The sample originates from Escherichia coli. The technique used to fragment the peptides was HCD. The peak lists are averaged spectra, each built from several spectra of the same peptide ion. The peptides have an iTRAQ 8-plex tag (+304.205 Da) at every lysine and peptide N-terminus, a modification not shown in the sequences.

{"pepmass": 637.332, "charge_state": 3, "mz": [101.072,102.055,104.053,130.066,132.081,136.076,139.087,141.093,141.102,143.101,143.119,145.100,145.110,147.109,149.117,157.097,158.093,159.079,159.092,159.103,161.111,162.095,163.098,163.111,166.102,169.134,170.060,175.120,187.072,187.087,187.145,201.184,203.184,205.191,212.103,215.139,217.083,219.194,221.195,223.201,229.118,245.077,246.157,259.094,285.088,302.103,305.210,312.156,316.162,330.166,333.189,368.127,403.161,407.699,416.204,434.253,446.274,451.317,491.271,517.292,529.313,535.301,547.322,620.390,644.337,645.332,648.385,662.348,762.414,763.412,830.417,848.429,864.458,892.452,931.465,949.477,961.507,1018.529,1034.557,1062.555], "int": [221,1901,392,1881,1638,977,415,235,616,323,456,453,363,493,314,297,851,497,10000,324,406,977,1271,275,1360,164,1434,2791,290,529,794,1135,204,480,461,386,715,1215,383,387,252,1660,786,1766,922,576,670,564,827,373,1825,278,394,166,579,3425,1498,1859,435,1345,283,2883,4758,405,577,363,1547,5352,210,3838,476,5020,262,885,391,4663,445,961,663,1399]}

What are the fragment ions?
102.06 = immonium E, 158.09 = y1-NH3, 159.08 = int(SA), 159.09 = immonium W, 175.12 = y1, 187.07 = int(EG), 187.15 = int(TI-CO), 215.14 = int(TI), 217.08 = int(DT), 229.12 = int(ID), 245.08 = int(DE), 246.16 = y2, 302.10 = int(DEG), 305.21 = intact tag, 312.16 = int(TID-H2O), 316.16 = y3-NH3, 330.17 = int(TID), 333.19 = y3, 403.16 = int(WDT), 416.20 = y7-NH3++, 434.25 = b1, 446.27 = y4, 517.29 = b2-H2O, 529.31 = y5-H2O, 535.30 = b2, 547.32 = y5, 620.39 = a3, 644.34 = y6-H2O, 645.33 = y6-NH3, 648.39 = b3, 662.35 = y6, 763.41 = b4, 830.42 = y7-H2O, 848.43 = y7, 864.46 = a5, 892.45 = b5, 931.47 = b6-H2O, 949.48 = b6, 961.51 = y8, 1018.53 = y9, 1034.56 = a7, 1062.56 = b7

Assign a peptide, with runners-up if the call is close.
{"ETIDEGLWDTLSAR": "confident"}

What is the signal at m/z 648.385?
m/z: 648.385 | Ion: b3 | Description: the first 3 residues (ETI), charge 1+

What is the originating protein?
Glucose-6-phosphate 1-dehydrogenase (zwf, P0AC53), residues 72 to 85.